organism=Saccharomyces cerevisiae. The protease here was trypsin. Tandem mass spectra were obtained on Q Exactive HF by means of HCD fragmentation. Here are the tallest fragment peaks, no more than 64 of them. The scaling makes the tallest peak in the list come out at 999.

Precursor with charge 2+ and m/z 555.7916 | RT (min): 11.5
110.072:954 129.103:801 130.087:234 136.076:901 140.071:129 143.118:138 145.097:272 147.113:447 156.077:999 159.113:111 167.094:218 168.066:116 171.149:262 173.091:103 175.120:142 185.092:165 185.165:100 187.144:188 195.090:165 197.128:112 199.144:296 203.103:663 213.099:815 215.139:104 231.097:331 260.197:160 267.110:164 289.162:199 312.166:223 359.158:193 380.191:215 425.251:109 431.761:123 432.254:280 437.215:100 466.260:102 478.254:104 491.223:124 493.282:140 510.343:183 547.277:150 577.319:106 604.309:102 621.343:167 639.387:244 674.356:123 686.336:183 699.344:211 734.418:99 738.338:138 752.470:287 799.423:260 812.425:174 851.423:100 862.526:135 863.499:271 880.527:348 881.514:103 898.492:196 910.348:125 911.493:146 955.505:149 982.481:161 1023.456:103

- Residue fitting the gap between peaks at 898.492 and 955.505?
  The peaks are 57.013 apart, matching glycine (G) with residue mass 57.021.

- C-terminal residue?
  The residue is histidine (H).

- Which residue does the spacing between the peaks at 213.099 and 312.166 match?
  The gap amounts to 99.067; the matching residue is valine (V) at residue mass 99.068.

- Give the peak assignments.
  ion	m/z
y1	156.08
y2	213.10
y3	312.17
y4	425.25
y9	982.48
b6	686.34
b7	799.42
b8	898.49
b9	955.51
b9²⁺	478.25
precursor-NH3²⁺	547.28
immonium H	110.07

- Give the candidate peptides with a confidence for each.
  KGEELEIVGH
Match confidence: near certain, 99%